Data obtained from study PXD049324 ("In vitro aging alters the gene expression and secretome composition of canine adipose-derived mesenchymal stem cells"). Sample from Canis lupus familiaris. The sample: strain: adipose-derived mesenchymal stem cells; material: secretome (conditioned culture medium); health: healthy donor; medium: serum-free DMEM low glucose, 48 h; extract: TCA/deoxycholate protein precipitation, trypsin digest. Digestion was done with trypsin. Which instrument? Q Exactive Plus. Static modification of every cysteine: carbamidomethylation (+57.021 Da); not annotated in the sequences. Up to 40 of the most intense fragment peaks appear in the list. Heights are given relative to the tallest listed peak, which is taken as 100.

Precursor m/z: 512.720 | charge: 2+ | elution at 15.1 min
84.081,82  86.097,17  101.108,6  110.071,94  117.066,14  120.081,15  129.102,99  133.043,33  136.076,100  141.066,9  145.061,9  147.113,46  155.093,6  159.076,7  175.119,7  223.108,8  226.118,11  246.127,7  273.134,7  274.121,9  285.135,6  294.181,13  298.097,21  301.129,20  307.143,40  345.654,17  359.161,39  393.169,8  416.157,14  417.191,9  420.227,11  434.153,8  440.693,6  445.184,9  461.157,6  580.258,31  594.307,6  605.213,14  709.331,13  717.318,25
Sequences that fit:
* GSYHCLCK	99%
Chemical formula: C42H65N13O13S2; Calculated mass: 1023.4266 Da; Bonds covered: 6 of 7; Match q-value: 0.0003; Precursor neutral mass: 1023.425 Da; Order taken from the database: G1-S2
Assigned peaks: 136.076 Y immonium; 129.102 y1-H2O; 110.071 H immonium; 84.081 K-NH3 immonium; 147.113 y1; 307.143 y2; 359.161 y5^2; 133.043 C(cam) immonium; 580.258 y4; 717.318 y5; 298.097 internal HC; 301.129 internal YH; 86.097 L/I immonium; 117.066 a2; 605.213 b5; 420.227 y3; 417.191 a4; 145.061 b2; 445.184 b4; 274.121 internal CL; 434.153 internal CLC; 246.127 internal CL-CO; 273.134 internal YH-CO; 440.693 y6^2; 461.157 internal YHC; 101.108 K immonium